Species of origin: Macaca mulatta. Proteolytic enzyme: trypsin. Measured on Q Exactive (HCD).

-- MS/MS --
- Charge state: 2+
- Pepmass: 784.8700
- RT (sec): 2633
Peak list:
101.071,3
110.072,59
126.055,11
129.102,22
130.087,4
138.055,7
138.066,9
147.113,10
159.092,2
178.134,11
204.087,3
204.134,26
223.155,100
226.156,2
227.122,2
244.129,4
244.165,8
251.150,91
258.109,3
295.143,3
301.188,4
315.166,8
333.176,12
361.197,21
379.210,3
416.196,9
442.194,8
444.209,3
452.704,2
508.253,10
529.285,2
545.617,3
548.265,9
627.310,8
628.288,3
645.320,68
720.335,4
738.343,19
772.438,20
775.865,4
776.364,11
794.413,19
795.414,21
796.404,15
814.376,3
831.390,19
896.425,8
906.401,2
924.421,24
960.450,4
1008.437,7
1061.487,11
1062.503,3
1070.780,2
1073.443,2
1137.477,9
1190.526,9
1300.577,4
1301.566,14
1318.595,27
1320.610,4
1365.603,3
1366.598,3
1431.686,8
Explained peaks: y1 +K = 147.11, y2 +G = 204.13, y3 +E = 333.18, y5 +SQ = 548.27, y6 +P = 645.32, y7 +W = 831.39, y7 2+ = 416.20, y8 +E = 960.45, y9 +T = 1061.49, y10 +E = 1190.53, y11 +Q = 1318.60, y12 +I = 1431.69, b2 +HI = 251.15, b3 +Q = 379.21, b4 +E = 508.25, b6 +TE = 738.34, b7 +W = 924.42, b11 = 1365.60, y1-H2O = 129.10, y1-NH3 = 130.09, y3-H2O = 315.17, y4-NH3 = 444.21, y6-H2O = 627.31, y6-NH3 = 628.29, y7-NH3 = 814.38, y11-H2O = 1300.58, y11-NH3 = 1301.57, b3-H2O = 361.20, b6-H2O = 720.34, b7-H2O = 906.40, a2 = 223.16, a7 = 896.43, parent-H2O 2+ = 775.87, parent-NH3 2+ = 776.36, internal QE = 258.11, internal PSQE = 442.19, immonium Q = 101.07, immonium H = 110.07, immonium W = 159.09, b11 isotope = 1366.60
Top candidate: HIQETEWPSQEGK, 99%
Modified residues: none
Elemental formula: C68H101N19O24
Intensity explained: 79%
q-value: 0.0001
Order not shown by the fragments: S9-Q10